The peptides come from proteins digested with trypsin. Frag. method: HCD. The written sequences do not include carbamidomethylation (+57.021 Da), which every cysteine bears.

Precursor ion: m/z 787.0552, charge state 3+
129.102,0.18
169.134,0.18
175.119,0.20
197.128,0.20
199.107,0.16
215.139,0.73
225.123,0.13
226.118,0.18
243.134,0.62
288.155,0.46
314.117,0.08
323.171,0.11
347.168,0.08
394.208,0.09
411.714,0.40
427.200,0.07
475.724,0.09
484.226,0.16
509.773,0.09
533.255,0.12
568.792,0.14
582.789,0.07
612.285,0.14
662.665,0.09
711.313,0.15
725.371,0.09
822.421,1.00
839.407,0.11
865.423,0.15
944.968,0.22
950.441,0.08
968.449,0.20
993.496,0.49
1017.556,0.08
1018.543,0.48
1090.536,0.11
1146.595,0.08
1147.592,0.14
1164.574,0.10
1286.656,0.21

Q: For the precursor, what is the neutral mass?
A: That works out to 2358.144 Da: (m/z − 1.00728) × 3.

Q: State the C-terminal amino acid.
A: Arginine, written R.

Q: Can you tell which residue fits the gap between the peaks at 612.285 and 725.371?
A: That is a gap of 113.086, so it matches leucine or isoleucine (L/I) (residue mass 113.084).

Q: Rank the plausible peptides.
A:
* ELMPPQAGMEKEPVPLQHGDR [99%]

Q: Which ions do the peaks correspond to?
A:
* 175.119 = y1
* 347.168 = y3
* 484.226 = y4
* 612.285 = y5
* 725.371 = y6
* 822.421 = y7
* 411.714 = y7++
* 1018.543 = y9
* 509.773 = y9++
* 1147.592 = y10
* 944.968 = y17++
* 993.496 = y18++
* 662.665 = y18+++
* 243.134 = b2
* 225.123 = b2-H2O
* 215.139 = a2
* 169.134 = PV-CO internal
* 197.128 = PV internal
* 226.118 = PQ internal
* 323.171 = PPQ internal
* 394.208 = PPQA internal